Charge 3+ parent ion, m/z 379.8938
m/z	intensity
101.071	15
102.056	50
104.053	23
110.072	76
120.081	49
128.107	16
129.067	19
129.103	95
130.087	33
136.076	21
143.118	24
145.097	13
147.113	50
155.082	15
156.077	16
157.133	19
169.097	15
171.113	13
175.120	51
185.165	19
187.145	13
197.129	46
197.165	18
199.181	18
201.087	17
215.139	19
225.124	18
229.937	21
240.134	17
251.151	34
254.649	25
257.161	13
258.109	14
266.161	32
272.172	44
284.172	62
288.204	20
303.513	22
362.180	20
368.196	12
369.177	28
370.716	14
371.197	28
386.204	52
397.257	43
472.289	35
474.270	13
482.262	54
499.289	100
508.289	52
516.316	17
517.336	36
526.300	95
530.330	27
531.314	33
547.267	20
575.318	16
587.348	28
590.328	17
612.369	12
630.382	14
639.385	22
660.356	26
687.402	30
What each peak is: b4+ at 499.289, y1-H2O+ at 129.103, y4+ at 526.300, imm H at 110.072, y2+ at 284.172, b4-NH3+ at 482.262, b3+ at 386.204, y4-H2O+ at 508.289, imm E at 102.056, y1+ at 147.113, y3+ at 397.257, y1-NH3+ at 130.087, y2-H2O+ at 266.161, b3-NH3+ at 369.177, y4-H2O++ at 254.649, y5+ at 639.385, b2-NH3+ at 240.134, imm Q at 101.071, b2+ at 257.161, b5+ at 612.369, b3-H2O+ at 368.196
ID: KQELIELHK, very strong
Formula: C51H88N14O15
Theoretical neutral mass: 1136.6554 Da
Error: +3.7 ppm
Explained intensity: 49%
Backbone bonds with an ion: 7 of 8
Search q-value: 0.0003
Observed mass: 1136.660 Da
Order not fixed by the main ion series: K1-Q2

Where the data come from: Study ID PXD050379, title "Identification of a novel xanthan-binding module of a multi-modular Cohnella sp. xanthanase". Source organism: Cohnella sp. Recorded for this sample: strain: 56 VKM B-36720; genome: JAZDQE000000000; material: culture supernatant (secretome); extract: in-gel tryptic digest. Protease: trypsin. The instrument in this experiment was Q Exactive HF; ions were fragmented by HCD.